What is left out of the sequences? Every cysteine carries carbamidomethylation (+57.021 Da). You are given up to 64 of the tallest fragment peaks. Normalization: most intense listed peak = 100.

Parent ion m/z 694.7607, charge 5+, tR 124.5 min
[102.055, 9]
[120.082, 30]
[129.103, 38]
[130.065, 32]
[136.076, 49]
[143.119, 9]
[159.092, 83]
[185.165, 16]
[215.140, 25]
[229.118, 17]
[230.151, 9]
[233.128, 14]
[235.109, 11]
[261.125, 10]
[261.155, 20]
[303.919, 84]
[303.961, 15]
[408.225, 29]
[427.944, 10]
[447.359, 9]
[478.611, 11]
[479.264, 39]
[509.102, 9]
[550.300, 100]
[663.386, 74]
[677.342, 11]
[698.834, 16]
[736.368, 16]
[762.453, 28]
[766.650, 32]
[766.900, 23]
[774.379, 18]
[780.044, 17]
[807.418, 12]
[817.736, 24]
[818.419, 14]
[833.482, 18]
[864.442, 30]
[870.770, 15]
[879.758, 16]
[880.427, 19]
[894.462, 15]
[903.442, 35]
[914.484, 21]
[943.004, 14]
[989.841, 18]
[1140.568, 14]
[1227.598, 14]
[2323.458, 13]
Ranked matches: {"TKDLVELDPEVEGTKHNATEMIWAVLAAFNK": "fairly confident"}
Modified residues: none
Formula: C155H245N39O49S
Precursor error: +2.1 ppm
Explained intensity: 53%
From protein: Golgi phosphoprotein 3-like (Golph3l, Q8R088)
Protein's organism: Mus musculus
Peak labels: 261.155: y2, 408.225: y3, 479.264: y4, 550.300: y5, 663.386: y6, 762.453: y7, 833.482: y8, 230.151: b2, 914.484: b8, 1140.568: b10, 736.368: b20^3+, 780.044: b21^3+, 817.736: b22^3+, 879.758: b23^3+, 903.442: b24^3+, 129.103: y1-H2O, 229.118: int. DL, 102.055: immonium E, 120.082: immonium F, 159.092: immonium W

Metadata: Sample source (organism): Mus musculus. The sample: genotype: wild type; health: healthy. Enzyme used for proteolysis: trypsin. Peptides were fragmented with HCD and the spectra were recorded on Q Exactive HF-X.